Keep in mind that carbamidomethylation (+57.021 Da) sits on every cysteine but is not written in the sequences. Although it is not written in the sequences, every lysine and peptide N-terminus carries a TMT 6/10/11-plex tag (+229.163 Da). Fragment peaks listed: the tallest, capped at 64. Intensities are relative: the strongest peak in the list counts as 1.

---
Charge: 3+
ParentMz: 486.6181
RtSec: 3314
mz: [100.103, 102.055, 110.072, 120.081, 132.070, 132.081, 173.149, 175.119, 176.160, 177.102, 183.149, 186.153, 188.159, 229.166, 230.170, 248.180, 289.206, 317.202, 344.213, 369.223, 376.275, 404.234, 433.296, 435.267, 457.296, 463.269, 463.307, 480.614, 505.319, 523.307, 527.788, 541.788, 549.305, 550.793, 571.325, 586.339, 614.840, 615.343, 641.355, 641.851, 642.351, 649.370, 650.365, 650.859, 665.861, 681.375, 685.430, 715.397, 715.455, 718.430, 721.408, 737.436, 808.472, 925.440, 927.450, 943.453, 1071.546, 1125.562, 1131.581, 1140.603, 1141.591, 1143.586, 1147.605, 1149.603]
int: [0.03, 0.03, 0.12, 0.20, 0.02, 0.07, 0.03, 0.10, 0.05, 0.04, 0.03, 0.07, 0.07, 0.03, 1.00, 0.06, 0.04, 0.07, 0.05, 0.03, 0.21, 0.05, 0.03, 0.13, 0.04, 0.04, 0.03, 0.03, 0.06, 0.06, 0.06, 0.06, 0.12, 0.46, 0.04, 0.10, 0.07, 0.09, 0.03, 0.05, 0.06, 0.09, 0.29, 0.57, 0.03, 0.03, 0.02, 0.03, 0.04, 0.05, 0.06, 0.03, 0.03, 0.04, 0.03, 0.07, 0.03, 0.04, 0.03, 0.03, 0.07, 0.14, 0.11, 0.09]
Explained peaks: 120.081 = immonium F | 230.170 = intact tag | 289.206 = a1 | 317.202 = b1 | 369.223 = y4(2+) | 376.275 = y1 | 404.234 = b2 | 480.614 = prec-18(3+) | 523.307 = a3 | 571.325 = y8(2+) | 650.365 = b4 | 721.408 = b5 | 737.436 = y4 | 808.472 = y5
Assignment: SSFVAPLEK plus a sodium ion in place of a proton (+21.982 Da), site not determined (0.90)
Protein: Pigment epithelium-derived factor (SERPINF1, P36955); Taxon: Homo sapiens; Precursor neutral mass: 1456.832 Da

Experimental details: Sample: Homo sapiens. Recorded for this sample: run type: fraction series; material: corneal stroma tissue (surgical lenticule); clinical group: myopia; tmt channels: low myopia (3 pools) and high myopia (3 pools); fraction: fraction 11. The protease here was trypsin. Spectra from Q Exactive, fragmentation method HCD.